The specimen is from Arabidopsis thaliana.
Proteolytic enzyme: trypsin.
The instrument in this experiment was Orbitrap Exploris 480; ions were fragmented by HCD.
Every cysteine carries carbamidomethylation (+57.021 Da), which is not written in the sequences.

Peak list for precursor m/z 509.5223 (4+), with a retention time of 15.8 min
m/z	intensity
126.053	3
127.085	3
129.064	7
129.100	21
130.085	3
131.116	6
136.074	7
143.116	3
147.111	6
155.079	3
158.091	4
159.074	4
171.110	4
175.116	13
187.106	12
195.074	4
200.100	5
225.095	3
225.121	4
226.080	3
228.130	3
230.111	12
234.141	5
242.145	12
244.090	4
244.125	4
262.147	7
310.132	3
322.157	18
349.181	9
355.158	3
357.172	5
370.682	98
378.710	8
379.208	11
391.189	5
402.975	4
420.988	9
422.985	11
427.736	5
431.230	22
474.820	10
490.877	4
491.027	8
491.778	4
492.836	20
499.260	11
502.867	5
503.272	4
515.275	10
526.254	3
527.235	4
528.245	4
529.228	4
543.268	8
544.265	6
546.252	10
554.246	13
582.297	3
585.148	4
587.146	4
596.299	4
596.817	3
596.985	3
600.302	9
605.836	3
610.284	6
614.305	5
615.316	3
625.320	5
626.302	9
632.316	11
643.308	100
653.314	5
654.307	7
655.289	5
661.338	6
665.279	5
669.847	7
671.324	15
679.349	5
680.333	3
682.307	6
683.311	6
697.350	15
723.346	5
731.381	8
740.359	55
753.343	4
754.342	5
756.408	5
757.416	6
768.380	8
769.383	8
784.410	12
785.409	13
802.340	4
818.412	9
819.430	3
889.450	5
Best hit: TQTGRKPVNLNEPTGAHSK
Posterior probability: 90%
Modifications: none
Precursor error: -0.3 ppm
Cleavages seen: 6 of 18
Precursor neutral mass: 2034.060 Da
Stretches of unproven order: T1-Q2, T3-E12, G15-H17
Peak annotations:
129.100 y1-H2O
130.085 y1-NH3
147.111 y1
230.111 b2
234.141 y2
349.181 y7++
499.260 y5
582.297 y6-H2O
596.817 b11-NH3++
600.302 y6
661.338 b12-NH3++
669.847 b12++
679.349 y7-H2O
680.333 y7-NH3
697.350 y7